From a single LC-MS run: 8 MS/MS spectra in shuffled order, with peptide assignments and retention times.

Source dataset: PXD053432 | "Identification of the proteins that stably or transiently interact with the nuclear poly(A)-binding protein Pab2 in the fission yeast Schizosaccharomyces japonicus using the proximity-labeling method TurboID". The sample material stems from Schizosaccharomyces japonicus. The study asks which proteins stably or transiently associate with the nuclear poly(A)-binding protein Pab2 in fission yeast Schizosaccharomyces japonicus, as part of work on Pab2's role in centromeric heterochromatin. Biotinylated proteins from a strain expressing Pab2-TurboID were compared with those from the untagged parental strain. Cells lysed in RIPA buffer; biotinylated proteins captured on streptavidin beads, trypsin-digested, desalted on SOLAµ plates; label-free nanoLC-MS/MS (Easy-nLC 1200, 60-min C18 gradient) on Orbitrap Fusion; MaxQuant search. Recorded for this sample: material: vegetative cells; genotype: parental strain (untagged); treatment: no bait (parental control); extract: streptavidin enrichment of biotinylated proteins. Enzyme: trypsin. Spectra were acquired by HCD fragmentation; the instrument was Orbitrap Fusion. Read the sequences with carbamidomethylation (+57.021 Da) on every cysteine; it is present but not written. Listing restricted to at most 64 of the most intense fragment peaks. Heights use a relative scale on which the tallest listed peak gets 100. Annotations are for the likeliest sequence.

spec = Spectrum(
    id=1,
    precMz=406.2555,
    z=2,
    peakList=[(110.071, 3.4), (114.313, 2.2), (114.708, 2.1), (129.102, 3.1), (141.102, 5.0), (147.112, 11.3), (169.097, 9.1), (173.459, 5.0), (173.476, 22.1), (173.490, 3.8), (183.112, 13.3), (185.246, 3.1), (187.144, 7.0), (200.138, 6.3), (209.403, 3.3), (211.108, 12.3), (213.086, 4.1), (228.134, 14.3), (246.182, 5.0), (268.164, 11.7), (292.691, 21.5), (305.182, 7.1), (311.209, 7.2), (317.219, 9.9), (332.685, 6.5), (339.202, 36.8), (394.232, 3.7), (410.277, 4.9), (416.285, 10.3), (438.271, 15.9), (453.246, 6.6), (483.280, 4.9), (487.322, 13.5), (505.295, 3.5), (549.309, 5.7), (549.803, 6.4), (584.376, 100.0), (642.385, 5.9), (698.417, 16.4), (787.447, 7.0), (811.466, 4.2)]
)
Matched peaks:
mz,ion
147.112,y1 +K
246.182,y2 +V
317.219,y3 +A
416.285,y4 +V
487.322,y5 +A
584.376,y6 +P
292.691,y6^2
698.417,y7 +N
228.134,b2 +IN
129.102,y1-H2O
211.108,b2-NH3
200.138,a2
141.102,int PA-CO
169.097,int PA
268.164,int PAV
339.202,int PAVA
438.271,int PAVAV
First choice: INPAVAVK
Confidence: 99%
Recorded at 20.9 min

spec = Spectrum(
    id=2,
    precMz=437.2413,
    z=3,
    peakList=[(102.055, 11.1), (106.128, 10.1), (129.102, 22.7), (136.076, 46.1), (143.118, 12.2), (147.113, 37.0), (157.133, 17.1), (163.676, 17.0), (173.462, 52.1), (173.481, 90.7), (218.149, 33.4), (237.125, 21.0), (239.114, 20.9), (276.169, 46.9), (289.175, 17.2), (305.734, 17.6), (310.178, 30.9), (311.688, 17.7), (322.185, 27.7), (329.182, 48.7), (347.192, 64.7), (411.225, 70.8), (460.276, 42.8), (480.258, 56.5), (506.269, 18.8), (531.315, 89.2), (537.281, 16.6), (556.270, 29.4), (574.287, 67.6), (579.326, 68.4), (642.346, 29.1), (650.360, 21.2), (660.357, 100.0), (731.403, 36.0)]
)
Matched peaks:
mz,ion
147.113,y1 +K
218.149,y2 +A
347.192,y3 +E
460.276,y4 +I
531.315,y5 +A
660.357,y6 +E
731.403,y7 +A
480.258,b4
579.326,b5 +V
650.360,b6 +A
129.102,y1-H2O
329.182,y3-H2O
642.346,y6-H2O
239.114,int TH
102.055,Imm-E
First choice: LTHQVAEAIEAK
Confidence: 99%
Recorded at 25.2 min

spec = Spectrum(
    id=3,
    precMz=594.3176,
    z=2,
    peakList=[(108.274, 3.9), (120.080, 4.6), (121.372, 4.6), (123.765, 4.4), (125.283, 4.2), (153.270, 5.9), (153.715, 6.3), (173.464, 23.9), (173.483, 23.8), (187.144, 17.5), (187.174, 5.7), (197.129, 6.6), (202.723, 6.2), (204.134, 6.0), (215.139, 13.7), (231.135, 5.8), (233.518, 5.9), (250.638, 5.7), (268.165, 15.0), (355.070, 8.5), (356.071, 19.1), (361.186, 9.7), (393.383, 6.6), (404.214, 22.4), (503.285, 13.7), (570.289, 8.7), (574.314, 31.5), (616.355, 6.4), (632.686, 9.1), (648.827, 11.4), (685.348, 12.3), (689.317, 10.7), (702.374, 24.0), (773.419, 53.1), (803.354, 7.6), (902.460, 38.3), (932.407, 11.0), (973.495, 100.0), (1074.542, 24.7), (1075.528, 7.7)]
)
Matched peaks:
mz,ion
204.134,y2 +GK
404.214,y4 +AE
503.285,y5 +V
574.314,y6 +A
702.374,y7 +Q
773.419,y8 +A
902.460,y9 +E
973.495,y10 +A
1074.542,y11 +T
215.139,b2 +LT
685.348,b7
197.129,b2-H2O
268.165,b3-H2O
187.144,a2
First choice: LTAEAQAVAEGK
Confidence: 99%
Recorded at 22.8 min

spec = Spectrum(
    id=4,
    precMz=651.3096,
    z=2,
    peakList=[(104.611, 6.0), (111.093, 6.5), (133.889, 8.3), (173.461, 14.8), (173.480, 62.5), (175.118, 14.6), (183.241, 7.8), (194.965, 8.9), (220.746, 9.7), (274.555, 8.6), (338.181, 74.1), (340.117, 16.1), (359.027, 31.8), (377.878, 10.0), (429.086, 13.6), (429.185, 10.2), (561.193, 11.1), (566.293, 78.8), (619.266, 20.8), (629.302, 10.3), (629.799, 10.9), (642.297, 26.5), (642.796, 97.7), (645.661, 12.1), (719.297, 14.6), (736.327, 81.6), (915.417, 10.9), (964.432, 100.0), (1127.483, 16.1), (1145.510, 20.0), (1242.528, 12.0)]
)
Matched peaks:
mz,ion
175.118,y1 +R
338.181,y2 +Y
566.293,y4 +VE
915.417,y7 +AYD
1145.510,y9 +TE
736.327,b6
964.432,b8 +VE
1127.483,b9 +Y
719.297,b6-NH3
642.297,p-H2O^2
642.796,p-NH3^2
First choice: RTEAYDVEYR
Confidence: 99%
Recorded at 22.6 min

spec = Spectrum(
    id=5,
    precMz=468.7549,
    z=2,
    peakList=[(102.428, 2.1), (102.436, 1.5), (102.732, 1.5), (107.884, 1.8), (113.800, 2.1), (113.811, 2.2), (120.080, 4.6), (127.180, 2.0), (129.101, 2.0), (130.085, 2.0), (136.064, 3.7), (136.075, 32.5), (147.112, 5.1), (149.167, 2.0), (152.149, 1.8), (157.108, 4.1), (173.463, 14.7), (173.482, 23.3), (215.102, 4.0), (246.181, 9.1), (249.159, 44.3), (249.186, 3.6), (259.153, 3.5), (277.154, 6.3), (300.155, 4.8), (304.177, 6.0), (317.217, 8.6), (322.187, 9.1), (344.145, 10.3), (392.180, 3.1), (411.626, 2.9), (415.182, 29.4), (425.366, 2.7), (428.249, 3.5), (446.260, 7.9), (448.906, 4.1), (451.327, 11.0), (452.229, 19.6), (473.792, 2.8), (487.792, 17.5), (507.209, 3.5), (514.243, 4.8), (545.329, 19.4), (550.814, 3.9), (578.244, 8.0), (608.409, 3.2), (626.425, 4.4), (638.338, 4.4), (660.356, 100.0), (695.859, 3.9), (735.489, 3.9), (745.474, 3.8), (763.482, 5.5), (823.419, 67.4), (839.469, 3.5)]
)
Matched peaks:
mz,ion
147.112,y1 +K
246.181,y2 +V
317.217,y3 +A
446.260,y4 +E
545.329,y5 +V
660.356,y6 +D
823.419,y7 +Y
277.154,b2 +LY
392.180,b3 +D
129.101,y1-H2O
130.085,y1-NH3
428.249,y4-H2O
249.159,a2
215.102,int DV
300.155,int VEA
344.145,int DVE
415.182,int DVEA
507.209,int YDVE
136.075,Imm-Y
First choice: LYDVEAVK
Confidence: 99%
Recorded at 28.7 min

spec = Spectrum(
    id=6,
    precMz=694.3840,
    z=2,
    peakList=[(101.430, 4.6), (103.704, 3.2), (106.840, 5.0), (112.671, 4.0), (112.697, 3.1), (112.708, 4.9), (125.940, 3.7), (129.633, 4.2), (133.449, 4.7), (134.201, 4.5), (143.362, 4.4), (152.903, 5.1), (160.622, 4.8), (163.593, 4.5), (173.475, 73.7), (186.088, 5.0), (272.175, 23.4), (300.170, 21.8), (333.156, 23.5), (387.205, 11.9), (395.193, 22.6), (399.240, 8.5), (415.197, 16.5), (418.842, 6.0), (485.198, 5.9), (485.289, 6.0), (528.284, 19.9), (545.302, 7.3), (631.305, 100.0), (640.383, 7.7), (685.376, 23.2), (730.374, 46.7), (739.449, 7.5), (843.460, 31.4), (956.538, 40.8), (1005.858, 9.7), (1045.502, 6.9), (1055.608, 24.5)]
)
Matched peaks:
mz,ion
631.305,y6
730.374,y7 +V
843.460,y8 +L
956.538,y9 +L
186.088,b2 +QG
333.156,b3 +F
545.302,b5 +VL
415.197,b4-NH3
528.284,b5-NH3
640.383,b6-H2O
739.449,b7-H2O
685.376,p-H2O^2
485.198,int PSNAD
First choice: QGFVLLVPSNADK
Confidence: 99%
Recorded at 46.3 min

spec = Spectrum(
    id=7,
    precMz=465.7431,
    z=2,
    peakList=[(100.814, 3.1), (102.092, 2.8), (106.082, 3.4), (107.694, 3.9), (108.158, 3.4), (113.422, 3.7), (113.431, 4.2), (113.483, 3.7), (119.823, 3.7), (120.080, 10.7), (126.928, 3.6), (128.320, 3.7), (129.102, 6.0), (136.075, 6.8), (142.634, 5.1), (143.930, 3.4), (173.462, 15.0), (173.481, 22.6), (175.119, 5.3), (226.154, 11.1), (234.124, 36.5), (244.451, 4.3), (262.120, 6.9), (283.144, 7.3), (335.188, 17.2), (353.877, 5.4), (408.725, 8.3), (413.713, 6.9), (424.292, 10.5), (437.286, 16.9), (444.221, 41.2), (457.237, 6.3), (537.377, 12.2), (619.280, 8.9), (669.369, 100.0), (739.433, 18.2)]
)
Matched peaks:
mz,ion
175.119,y1 +R
444.221,y4 +PGD
669.369,y6 +PK
335.188,y6^2
408.725,y7^2 +F
262.120,b2 +NF
234.124,a2
226.154,int PK
120.080,Imm-F
First choice: NFPKPGDR
Confidence: 90%
Recorded at 16.3 min

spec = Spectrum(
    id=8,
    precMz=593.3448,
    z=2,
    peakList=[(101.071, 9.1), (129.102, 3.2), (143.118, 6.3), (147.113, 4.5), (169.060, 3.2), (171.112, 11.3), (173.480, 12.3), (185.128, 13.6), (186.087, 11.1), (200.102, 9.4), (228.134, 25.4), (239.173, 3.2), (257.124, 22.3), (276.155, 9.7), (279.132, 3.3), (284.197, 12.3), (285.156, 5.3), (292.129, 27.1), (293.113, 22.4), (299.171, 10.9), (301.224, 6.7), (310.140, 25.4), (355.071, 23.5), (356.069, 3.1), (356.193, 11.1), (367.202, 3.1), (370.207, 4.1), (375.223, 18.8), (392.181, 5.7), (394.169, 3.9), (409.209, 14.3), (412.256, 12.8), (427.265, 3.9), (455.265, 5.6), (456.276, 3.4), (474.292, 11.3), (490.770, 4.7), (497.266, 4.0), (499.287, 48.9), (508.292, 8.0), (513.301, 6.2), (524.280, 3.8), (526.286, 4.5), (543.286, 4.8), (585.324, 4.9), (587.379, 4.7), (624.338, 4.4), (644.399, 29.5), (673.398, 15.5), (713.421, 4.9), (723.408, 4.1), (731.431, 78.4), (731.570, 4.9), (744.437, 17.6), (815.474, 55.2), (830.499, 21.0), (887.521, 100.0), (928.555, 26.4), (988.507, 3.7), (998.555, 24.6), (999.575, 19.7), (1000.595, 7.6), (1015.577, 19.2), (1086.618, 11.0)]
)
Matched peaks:
mz,ion
147.113,y1 +K
276.155,y2 +E
375.223,y3 +V
474.292,y4 +V
587.379,y5 +L
644.399,y6 +G
731.431,y7 +S
830.499,y8 +V
887.521,y9 +G
1015.577,y10 +Q
508.292,y10^2
1086.618,y11 +A
171.112,b2 +VA
299.171,b3 +Q
356.193,b4 +G
455.265,b5 +V
129.102,y1-H2O
456.276,y4-H2O
713.421,y7-H2O
998.555,y10-NH3
499.287,y10-H2O^2
524.280,b6-H2O
143.118,a2
427.265,a5
200.102,int AQ
285.156,int QGV
101.071,Imm-Q
First choice: VAQGVSGLVVEK
Confidence: 99%
Looks chimeric with: NAAIAASQAIVR [z=2] - b2 186.087, b3 257.124, b4 370.207, y6 673.398, y7 744.437, y8 815.474, y9 928.555
Recorded at 31.1 min